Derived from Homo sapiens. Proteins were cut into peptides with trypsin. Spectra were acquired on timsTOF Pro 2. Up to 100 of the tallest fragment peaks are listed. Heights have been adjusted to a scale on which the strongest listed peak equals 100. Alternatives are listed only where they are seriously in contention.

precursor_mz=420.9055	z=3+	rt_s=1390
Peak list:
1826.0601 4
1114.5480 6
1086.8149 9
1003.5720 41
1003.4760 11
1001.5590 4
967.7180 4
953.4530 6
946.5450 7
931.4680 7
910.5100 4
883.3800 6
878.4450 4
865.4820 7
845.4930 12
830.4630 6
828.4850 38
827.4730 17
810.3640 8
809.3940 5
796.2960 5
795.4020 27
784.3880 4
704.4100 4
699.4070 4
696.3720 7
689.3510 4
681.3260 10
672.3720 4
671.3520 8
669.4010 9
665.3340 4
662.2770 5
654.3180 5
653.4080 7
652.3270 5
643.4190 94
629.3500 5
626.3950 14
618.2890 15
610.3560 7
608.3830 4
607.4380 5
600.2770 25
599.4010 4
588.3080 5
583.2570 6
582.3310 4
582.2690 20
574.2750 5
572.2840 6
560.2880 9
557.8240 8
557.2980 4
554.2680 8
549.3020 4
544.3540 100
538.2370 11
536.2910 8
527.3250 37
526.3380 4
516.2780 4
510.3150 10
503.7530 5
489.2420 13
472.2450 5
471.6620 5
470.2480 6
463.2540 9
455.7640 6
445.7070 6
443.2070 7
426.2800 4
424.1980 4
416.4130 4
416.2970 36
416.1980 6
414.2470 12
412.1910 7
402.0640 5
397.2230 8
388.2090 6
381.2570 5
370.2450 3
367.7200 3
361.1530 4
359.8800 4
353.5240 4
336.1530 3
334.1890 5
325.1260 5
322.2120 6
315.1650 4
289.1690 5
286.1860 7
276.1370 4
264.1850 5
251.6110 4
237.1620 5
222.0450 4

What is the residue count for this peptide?
10 residues long.

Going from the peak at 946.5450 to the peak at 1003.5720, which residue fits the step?
They sit 57.0270 apart, and that matches glycine (G) (residue mass 57.0215).

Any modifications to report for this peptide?
Yes, the peptide bears oxidation on W5.

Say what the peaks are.
416.2970	y3
544.3540	y4
643.4190	y5
322.2120	y5(2+)
845.4930	y6
946.5450	y7
1003.5720	y8
315.1650	b3
618.2890	b5
286.1860	y2-NH3
527.3250	y4-NH3
626.3950	y5-NH3
828.4850	y6-NH3
557.8240	y9-NH3(2+)
600.2770	b5-H2O
370.2450	int. QLK
489.2420	int. KGTW(+15.99)

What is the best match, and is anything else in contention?
EKGTW(+15.99)VQLKR
Est. probability: 0.90
Next best: -

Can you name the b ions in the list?
b3 and b5.

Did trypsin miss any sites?
Missed cleavages: 2; C-terminal to K2 and K9.

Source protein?
Large ribosomal subunit protein eL21 (RPL21, P46778), residues 121 to 130.

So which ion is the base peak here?
The peak at m/z 544.3540 belongs to y4, i.e. the last 4 residues (QLKR), charge 1+.